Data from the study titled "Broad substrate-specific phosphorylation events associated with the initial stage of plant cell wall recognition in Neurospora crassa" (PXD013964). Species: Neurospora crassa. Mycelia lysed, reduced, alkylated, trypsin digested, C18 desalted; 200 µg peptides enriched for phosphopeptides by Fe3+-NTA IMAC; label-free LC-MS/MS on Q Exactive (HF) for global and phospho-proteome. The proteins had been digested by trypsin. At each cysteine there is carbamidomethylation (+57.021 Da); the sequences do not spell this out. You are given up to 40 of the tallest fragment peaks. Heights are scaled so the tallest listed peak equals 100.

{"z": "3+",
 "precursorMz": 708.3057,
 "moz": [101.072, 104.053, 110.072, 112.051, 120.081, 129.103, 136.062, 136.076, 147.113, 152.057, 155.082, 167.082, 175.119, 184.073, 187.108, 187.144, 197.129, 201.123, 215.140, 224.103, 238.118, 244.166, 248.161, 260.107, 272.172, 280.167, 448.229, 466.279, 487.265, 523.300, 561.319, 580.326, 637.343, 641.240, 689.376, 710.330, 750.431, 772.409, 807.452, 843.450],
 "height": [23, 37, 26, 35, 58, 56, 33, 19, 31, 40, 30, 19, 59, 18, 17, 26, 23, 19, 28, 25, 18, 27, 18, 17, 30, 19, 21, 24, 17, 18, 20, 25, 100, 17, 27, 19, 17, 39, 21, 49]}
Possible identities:
* GT[+79.9663]PGPGNFPFS[+79.9663]PGLGGGPPPR	90%
Modifications: phosphorylation on T2 and phosphorylation on S11
Explained intensity: 35%
Bonds covered: 8 of 20
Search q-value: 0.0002
Protein's organism: Neurospora crassa
Residues the ladder does not order: G1-P12
Ion assignments: 120.081 (immonium F), 175.119 (y1), 238.118 (b3-H3PO4), 272.172 (y2), 466.279 (y4), 487.265 (y11-H3PO4^2), 523.300 (y5), 580.326 (y6), 637.343 (y7), 710.330 (b8-H3PO4), 750.431 (y8), 807.452 (y9)